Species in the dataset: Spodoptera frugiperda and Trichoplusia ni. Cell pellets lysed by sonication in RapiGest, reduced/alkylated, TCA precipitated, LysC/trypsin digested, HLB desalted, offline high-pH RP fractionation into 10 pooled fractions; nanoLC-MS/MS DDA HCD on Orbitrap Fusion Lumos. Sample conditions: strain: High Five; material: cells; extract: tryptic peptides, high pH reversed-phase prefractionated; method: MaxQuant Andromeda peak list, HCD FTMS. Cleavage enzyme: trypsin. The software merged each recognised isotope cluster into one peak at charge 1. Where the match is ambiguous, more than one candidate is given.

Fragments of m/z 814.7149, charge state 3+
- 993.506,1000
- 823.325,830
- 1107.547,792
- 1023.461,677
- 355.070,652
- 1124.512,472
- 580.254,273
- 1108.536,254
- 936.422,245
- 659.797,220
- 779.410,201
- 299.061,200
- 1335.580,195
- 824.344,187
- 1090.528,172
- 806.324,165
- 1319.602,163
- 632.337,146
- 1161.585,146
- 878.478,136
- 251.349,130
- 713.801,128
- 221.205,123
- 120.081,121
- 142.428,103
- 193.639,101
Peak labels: {"993.506": "b9", "823.325": "y7", "1107.547": "b10", "1023.461": "y9", "1124.512": "y10", "580.254": "y5", "936.422": "y8", "659.797": "y12-NH3^2", "779.410": "b7", "1335.580": "y12", "1090.528": "b10-NH3", "806.324": "y7-NH3", "632.337": "b6", "878.478": "b8", "120.081": "F immonium"}
Suggested sequence: RSTSLSFVDNPNTSLNESC[Carbamidomethyl]ASR 90%
Modified residues: carbamidomethylation on C19
Molecular formula: C98H160N32O39S
Theoretical neutral mass: 2441.1241 Da
Precursor error: -0.5 ppm
Matched intensity: 72%
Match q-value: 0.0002
Source protein: Mediator of DNA damage checkpoint protein 1 (LOC113503656, A0A7E5WL66)
Residues: 220-241
Organism: Trichoplusia ni